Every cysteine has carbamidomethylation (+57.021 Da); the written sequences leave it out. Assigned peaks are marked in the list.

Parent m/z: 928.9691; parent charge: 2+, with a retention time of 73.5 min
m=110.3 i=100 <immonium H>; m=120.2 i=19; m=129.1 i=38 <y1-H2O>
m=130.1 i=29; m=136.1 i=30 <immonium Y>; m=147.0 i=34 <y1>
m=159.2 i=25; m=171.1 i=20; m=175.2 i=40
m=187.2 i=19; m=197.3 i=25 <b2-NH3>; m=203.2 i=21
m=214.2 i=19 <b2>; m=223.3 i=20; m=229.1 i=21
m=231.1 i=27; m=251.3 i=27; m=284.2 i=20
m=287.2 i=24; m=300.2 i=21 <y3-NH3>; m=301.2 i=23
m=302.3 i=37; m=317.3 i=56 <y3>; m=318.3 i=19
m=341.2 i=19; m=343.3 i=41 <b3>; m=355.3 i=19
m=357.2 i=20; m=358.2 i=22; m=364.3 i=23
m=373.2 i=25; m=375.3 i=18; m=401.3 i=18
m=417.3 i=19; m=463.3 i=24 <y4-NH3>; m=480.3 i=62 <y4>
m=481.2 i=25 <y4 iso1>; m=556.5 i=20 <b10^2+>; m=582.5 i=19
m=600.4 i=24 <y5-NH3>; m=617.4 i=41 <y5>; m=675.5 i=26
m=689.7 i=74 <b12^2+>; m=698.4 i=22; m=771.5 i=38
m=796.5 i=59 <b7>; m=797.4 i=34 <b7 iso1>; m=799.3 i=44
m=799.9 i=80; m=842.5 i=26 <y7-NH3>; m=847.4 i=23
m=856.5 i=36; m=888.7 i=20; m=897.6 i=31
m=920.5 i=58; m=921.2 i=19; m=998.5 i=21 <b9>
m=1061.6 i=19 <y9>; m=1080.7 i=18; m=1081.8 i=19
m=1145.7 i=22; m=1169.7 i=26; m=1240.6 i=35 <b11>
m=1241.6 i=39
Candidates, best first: {"GREPQLDAMLEHYGIK": "confident"}
Mods: none | Elemental formula: C81H129N23O25S | Calculated monoisotopic mass: 1855.9251 Da | Precursor error: -0.8 ppm | Explained intensity: 43% | Cleavages seen: 9 of 15 | Observed mass: 1855.924 Da | Stretches of unproven order: G1-R2, P4-D7, A8-M9, G14-I15

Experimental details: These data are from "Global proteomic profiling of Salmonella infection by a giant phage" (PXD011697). Derived from Salmonella phage SPN3US. Conditions of this sample: material: cells; medium: M9CA medium with glucose. For digestion, trypsin was used. The instrument in this experiment was Orbitrap Fusion Lumos. Fragments were measured at unit resolution, so match them within 0.5 m/z.